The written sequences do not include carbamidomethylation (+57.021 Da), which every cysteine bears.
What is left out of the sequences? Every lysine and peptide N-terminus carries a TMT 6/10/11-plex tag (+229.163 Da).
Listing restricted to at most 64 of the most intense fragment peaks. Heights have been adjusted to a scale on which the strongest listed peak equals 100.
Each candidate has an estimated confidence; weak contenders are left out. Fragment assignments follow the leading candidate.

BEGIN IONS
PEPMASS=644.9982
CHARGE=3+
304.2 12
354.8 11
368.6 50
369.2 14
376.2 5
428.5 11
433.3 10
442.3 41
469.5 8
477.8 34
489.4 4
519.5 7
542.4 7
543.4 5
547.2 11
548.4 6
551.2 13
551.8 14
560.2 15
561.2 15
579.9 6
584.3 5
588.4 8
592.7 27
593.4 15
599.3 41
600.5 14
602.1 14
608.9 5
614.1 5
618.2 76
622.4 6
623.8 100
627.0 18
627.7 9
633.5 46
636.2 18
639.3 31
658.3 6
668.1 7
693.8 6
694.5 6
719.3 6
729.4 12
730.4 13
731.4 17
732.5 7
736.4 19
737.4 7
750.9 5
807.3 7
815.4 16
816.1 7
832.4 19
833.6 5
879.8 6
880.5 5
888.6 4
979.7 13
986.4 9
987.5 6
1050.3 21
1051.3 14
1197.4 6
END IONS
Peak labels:
304.2,y2
547.2,y4
618.2,y5
731.4,y6
832.4,y7
1197.4,y10
736.4,b5
368.6,b5 2+
442.3,b6 2+
477.8,b7 2+
551.2,b8 2+
602.1,b9 2+
658.3,b10 2+
693.8,b11 2+
750.9,b12 2+
815.4,b13 2+
879.8,b14 2+
719.3,b5-NH3
542.4,b8-H2O 2+
592.7,b9-H2O 2+
433.3,y3 or b6-H2O 2+
599.3,b4 or y10 2+
639.3,precursor-H2O 3+
732.5,y6 13C
737.4,b5 13C
833.6,y7 13C
Proposed peptide: AALNHFAM(ox)TLANEER
How sure: near certain, 99%
Not ruled out: nothing close
PTMs: oxidation on M8 | Formula: C80[13C]4H134N23[15N]O26S | Intensity explained: 50% | Backbone bonds with an ion: 10 of 14 | Precursor neutral mass: 1931.973 Da | Residues whose order the peaks leave open: A1-H5

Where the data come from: The sample comes from Saccharomyces cerevisiae. Conditions of this sample: run type: fraction series; method: TMT 2-plex, multinotch SPS-MS3, Orbitrap Fusion; fraction: super-fraction 11. Low-resolution MS/MS; allow 0.5 m/z on fragment masses.